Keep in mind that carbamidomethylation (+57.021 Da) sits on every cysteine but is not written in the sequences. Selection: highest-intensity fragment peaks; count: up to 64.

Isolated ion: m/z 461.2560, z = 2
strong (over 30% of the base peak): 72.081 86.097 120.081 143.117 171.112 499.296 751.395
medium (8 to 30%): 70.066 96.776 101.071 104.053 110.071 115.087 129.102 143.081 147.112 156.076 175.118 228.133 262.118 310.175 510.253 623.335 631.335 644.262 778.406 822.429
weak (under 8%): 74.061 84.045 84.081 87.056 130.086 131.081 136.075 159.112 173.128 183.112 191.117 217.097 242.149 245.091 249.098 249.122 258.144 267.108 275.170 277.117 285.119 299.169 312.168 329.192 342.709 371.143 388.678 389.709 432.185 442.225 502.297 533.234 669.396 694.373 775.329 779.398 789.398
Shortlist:
- VAGAIAEYK, 0.99
Precursor mass error: +0.8 ppm
Neutral mass: 920.497 Da
Peptide ends: one end was not made by the enzyme
Order not fixed by the main ion series: A6-E7
Explained peaks: 147.112 -> y1, 310.175 -> y2, 510.253 -> y4, 623.335 -> y5, 312.168 -> y5^2, 694.373 -> y6, 751.395 -> y7, 822.429 -> y8, 171.112 -> b2, 228.133 -> b3, 299.169 -> b4, 129.102 -> y1-18, 130.086 -> y1-17, 143.117 -> a2, 242.149 -> internal-GAI, 72.081 -> imm. V, 84.045 -> imm. E-18, 84.081 -> imm. K-17, 86.097 -> imm. L/I, 136.075 -> imm. Y

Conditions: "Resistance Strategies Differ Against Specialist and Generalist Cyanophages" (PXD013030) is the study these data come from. Recorded for this sample: organism: Synechococcus; treatment: cyanophage infection. The digesting enzyme was trypsin. Instrument and fragmentation method: Q Exactive, HCD.